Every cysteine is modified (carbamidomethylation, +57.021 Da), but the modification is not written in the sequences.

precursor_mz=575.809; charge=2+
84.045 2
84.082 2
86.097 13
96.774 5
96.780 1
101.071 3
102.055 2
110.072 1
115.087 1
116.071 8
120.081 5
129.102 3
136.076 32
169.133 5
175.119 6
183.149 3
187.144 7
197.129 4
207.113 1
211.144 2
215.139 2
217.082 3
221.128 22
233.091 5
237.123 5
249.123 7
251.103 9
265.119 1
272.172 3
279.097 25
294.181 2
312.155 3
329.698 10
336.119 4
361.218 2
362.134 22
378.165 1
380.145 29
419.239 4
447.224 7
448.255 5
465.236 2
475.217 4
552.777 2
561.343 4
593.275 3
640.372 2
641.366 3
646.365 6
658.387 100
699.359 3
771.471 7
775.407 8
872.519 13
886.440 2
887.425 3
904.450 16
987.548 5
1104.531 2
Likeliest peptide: YDTLPLSSVR
Chance of being right: 0.99
Elemental formula: C51H83N13O17
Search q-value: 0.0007
Matched peaks: 175.119 y1+, 361.218 y3+, 448.255 y4+, 658.387 y6+, 329.698 y6++, 771.471 y7+, 872.519 y8+, 987.548 y9+, 279.097 b2+, 380.145 b3+, 640.372 y6-H2O+, 641.366 y6-NH3+, 362.134 b3-H2O+, 475.217 b4-H2O+, 251.103 a2+, 183.149 int LP-CO, 187.144 int TL-CO, 197.129 int TL-H2O, 211.144 int LP, 215.139 int TL, 217.082 int DT, 86.097 immonium L/I, 136.076 immonium Y

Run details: Sample details: organism: Synechococcus; treatment: cyanophage infection. enzyme=trypsin. Peptides were fragmented with HCD and the spectra were recorded on Q Exactive.